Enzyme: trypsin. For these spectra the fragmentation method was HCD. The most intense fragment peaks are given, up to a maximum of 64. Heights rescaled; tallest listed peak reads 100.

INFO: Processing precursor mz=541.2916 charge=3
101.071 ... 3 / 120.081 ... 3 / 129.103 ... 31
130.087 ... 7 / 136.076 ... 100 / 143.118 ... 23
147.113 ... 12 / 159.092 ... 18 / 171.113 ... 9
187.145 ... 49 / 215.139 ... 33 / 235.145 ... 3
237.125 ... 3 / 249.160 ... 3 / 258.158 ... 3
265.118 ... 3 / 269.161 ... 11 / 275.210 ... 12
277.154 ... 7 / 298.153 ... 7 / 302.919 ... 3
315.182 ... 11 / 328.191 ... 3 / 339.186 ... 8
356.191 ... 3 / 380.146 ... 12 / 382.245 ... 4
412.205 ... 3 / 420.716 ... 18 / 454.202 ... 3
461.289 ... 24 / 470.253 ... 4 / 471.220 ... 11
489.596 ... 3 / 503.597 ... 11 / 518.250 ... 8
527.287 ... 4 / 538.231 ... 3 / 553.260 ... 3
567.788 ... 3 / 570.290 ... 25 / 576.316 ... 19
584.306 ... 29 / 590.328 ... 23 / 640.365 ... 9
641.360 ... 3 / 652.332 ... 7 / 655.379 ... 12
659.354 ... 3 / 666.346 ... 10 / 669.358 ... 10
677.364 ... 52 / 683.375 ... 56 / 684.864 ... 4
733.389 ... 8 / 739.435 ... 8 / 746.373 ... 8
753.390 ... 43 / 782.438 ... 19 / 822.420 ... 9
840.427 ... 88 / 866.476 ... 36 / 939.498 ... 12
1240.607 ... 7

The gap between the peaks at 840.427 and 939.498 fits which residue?
The match is valine (V): gap 99.071, residue mass 99.068.

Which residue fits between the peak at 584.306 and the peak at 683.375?
They sit 99.069 apart, and that matches valine (V) (residue mass 99.068).

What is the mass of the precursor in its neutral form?
First m/z − 1.00728, then × 3: 1620.853 Da.

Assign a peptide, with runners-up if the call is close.
[Carbamyl]-IPKSDVVYTDWKK
Estimated confidence: 99%

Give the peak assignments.
147.113 (y1); 275.210 (y2); 461.289 (y3); 576.316 (y4); 677.364 (y5); 339.186 (y5(2+)); 840.427 (y6); 420.716 (y6(2+)); 939.498 (y7); 470.253 (y7(2+)); 684.864 (y11(2+)); 733.389 (y12(2+)); 382.245 (b3); 235.145 (b4(2+)); 584.306 (b5); 683.375 (b6); 782.438 (b7); 130.087 (y1-NH3); 659.354 (y5-H2O); 822.420 (y6-H2O); 412.205 (y6-NH3(2+)); 666.346 (b6-NH3); 129.103 (a1); 655.379 (a6); 237.125 (int. YT-CO); 265.118 (int. YT); 315.182 (int. WK); 380.146 (int. YTD); 527.287 (int. PKSDV); 136.076 (immonium Y); 159.092 (immonium W)

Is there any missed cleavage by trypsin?
Number missed: 2, directly after K3 and K12.

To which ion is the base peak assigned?
The peak at m/z 136.076 is assigned to immonium Y, which represents the immonium ion of tyrosine.

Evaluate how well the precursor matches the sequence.
Since the calculated m/z is 541.2910, the error works out to +1.1 ppm.